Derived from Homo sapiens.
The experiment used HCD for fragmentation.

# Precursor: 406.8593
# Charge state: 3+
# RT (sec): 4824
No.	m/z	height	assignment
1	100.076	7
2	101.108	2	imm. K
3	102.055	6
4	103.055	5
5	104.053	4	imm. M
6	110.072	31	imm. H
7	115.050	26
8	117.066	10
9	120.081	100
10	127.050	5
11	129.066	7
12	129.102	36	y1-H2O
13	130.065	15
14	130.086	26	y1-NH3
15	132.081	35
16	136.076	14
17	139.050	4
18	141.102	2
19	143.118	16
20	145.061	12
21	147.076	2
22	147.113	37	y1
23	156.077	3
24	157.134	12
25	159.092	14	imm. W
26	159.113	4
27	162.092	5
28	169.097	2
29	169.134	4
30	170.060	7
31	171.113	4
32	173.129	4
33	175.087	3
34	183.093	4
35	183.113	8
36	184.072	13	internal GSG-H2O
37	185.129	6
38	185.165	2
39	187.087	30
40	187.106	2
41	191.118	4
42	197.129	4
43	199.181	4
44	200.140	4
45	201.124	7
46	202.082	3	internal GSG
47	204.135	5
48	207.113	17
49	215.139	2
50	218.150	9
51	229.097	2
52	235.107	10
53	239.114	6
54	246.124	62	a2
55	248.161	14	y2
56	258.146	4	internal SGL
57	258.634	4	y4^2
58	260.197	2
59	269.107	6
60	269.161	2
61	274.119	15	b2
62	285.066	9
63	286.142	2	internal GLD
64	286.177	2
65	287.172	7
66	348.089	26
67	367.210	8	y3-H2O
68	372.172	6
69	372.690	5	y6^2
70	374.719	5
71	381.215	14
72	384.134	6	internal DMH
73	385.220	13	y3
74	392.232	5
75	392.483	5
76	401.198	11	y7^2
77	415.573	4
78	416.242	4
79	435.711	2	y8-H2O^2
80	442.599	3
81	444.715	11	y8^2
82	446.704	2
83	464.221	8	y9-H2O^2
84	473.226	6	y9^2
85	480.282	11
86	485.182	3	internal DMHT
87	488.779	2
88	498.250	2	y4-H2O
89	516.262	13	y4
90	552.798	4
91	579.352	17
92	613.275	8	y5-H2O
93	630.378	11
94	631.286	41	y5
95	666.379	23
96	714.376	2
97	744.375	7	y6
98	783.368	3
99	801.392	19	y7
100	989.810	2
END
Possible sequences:
1) SWGSGLDMHTK (secure, 99%)
Elemental formula: C52H79N15O17S | Theoretical neutral mass: 1217.5499 Da | Precursor error: +5.0 ppm | Share of listed intensity explained: 41% | Order not shown by the fragments: S1-W2